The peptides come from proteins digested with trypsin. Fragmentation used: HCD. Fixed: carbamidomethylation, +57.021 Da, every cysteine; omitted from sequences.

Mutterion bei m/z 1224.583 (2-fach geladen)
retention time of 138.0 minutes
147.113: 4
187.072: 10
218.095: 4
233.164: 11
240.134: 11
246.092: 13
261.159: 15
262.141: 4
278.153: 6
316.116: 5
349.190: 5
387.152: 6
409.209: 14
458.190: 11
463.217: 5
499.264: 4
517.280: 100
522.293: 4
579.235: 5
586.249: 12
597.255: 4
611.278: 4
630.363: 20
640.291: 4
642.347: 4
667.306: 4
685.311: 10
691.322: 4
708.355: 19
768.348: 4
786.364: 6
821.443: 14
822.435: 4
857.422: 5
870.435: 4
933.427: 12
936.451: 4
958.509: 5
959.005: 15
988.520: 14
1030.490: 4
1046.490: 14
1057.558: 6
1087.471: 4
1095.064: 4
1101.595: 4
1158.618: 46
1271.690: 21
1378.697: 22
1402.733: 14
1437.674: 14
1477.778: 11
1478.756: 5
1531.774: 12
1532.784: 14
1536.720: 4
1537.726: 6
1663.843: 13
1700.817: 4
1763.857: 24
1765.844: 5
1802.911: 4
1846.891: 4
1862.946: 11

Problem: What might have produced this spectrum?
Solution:
  GEEAAQVTMEMIGLTQEIPAAMK (probable, 90%)

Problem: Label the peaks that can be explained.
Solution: y1 = 147.113 | b2 = 187.072 | int. PAA = 240.134 | y2 = 278.153 | b3 = 316.116 | y3 = 349.190 | b4 = 387.152 | b5 = 458.190 | y5 = 517.280 | b6 = 586.249 | y6 = 630.363 | b7-H2O = 667.306 | b7 = 685.311 | b8-H2O = 768.348 | b8 = 786.364 | y8-NH3 = 870.435 | y9 = 988.520 | y10 = 1101.595 | y11 = 1158.618 | y12 = 1271.690 | y13 = 1402.733 | y14 = 1531.774 | y14 isotope = 1532.784 | y16 = 1763.857 | y17 = 1862.946

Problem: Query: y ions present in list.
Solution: y1, y2, y3, y5, y6, y9, y10, y11, y12, y13, y14, y16 and y17.

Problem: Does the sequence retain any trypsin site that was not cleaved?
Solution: The peptide contains none.

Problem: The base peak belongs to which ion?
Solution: m/z 517.280 corresponds to y5, i.e. the last 5 residues (PAAMK), charge 1+.

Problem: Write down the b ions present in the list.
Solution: b2, b3, b4, b5, b6, b7 and b8.